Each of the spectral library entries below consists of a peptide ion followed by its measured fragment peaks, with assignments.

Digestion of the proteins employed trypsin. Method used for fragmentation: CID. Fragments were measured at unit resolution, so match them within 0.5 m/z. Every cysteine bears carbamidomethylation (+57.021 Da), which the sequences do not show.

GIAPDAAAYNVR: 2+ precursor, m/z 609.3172
	242.10|0.040 (b3)
	354.97|0.023
	388.25|0.025 (y3)
	398.08|0.024
	454.25|0.021 (b5)
	488.87|1.000 (y9++)
	490.04|0.022
	497.12|0.029
	524.33|0.325 (y10++)
	525.18|0.068
	526.17|0.019
	527.99|0.020
	534.39|0.021
	546.88|0.025
	551.29|0.073 (y4)
	552.51|0.021
	556.00|0.037
	557.29|0.176
	558.25|0.020
	559.95|0.023
	564.90|0.026
	565.97|0.025
	567.83|0.039
	569.14|0.040
	570.48|0.021
	572.97|0.042
	574.17|0.073
	575.08|0.043
	576.98|0.021
	577.87|0.019
	578.53|0.019
	582.52|0.040
	583.49|0.034
	584.24|0.026
	585.46|0.024
	586.59|0.021
	588.20|0.054
	589.18|0.042
	590.08|0.145
	591.09|0.115
	591.93|0.187
	592.91|0.067
	594.01|0.028
	596.44|0.061 (b7)
	597.40|0.090
	598.52|0.025
	599.99|0.271 (precursor-H2O++)
	600.76|0.103
	603.13|0.078
	622.32|0.071 (y5)
	623.35|0.028 (y5 iso1)
	649.27|0.023 (b8-H2O)
	667.32|0.043 (b8)
	686.76|0.022
	691.34|0.024
	693.42|0.074 (y6)
	739.93|0.042
	777.42|0.019
	783.92|0.029
	813.46|0.019
	830.38|0.027 (b9)
	849.33|0.019
	976.47|0.184 (y9)
	977.52|0.064 (y9 iso1)
ID confidence: secure, 99%

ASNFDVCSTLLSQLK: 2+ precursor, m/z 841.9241
	475.17|0.662 (y4)
	535.10|0.203 (b5)
	588.29|0.415 (y5)
	634.23|0.309 (b6)
	680.39|0.188
	694.88|0.161
	696.09|0.156
	701.37|0.228 (y6)
	705.14|0.152
	742.26|0.187
	752.38|0.193
	759.66|0.247
	763.19|0.270
	777.30|0.191 (b7-NH3)
	780.49|0.228
	785.33|0.161
	787.20|0.187
	790.53|0.324
	792.58|0.208
	793.77|0.428
	794.46|0.152
	795.51|0.170
	796.80|0.199
	797.89|0.210
	800.97|0.301
	802.38|0.395 (y7)
	804.70|0.205
	806.33|0.945 (y14++)
	807.19|0.548
	808.79|0.243
	810.74|0.235
	813.88|0.595
	815.08|0.474
	816.43|0.178
	820.94|0.165
	823.21|0.158
	824.13|0.718
	825.07|0.489
	829.37|0.323
	831.17|0.160
	832.24|0.196
	833.05|0.696 (precursor-H2O++)
	889.46|0.442 (y8)
	891.57|0.156
	936.11|0.268
	937.30|0.161
	987.59|0.196
	1003.69|0.186
	1007.10|0.177
	1025.43|0.229
	1049.51|1.000 (y9)
	1050.55|0.434 (y9 iso1)
	1060.77|0.159
	1105.42|0.213
	1124.85|0.164
	1147.56|0.162
	1148.68|0.434 (y10)
	1149.55|0.194 (y10 iso1)
	1155.33|0.165
	1191.48|0.184 (b11-NH3)
	1208.53|0.416 (b11)
	1209.53|0.256 (b11 iso1)
	1263.71|0.357 (y11)
	1264.68|0.190 (y11 iso1)
ID confidence: secure, 99%